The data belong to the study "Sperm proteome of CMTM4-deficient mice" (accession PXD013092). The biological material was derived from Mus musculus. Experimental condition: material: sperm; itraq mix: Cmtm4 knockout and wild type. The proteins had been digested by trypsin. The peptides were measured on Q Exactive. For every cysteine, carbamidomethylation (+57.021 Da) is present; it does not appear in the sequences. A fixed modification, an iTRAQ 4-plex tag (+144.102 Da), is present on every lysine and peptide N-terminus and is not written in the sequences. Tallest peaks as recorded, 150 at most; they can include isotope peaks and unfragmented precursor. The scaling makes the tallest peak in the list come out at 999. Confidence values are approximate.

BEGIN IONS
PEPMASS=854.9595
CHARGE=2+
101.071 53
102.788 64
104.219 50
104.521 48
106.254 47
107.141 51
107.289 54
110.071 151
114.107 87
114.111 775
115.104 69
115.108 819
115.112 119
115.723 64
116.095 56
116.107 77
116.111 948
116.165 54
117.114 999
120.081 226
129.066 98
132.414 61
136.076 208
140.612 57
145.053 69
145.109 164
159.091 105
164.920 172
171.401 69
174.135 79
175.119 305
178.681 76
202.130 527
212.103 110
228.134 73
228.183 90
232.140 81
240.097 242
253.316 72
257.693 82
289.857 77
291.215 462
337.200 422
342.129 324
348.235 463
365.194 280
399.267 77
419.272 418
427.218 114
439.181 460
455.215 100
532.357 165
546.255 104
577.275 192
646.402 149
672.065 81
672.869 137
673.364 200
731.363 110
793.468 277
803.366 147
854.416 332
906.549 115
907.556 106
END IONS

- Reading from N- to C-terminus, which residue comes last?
  Residue: lysine (K).

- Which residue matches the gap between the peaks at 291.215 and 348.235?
  The difference is 57.020, which corresponds to glycine (G), residue mass 57.021.

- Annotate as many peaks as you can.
  y1 +K at 291.22, y2 +G at 348.24, y3 +A at 419.27, y4 +L at 532.36, y5 +N at 646.40, y6 +F at 793.47, y7 +I at 906.55, y11++ at 672.87, b1 +G at 202.13, b2 +Y at 365.19, b6 at 803.37, a1 at 174.14, a2 at 337.20, int(AG-CO) at 101.07, int(AG) at 129.07, int(NL) at 228.13, int(PED) at 342.13, int(PPED) at 439.18, int(PEDI) at 455.22, imm(F) at 120.08, imm(Y) at 136.08, whole tag at 145.11, reporter ion at 114.11, reporter ion at 114.11, reporter ion at 115.10, reporter ion at 115.11, reporter ion at 115.11, reporter ion at 116.11, reporter ion at 116.11, reporter ion at 117.11, y7 M+1 at 907.56

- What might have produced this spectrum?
  GYPPEDIFNLAGK
Confidence: very high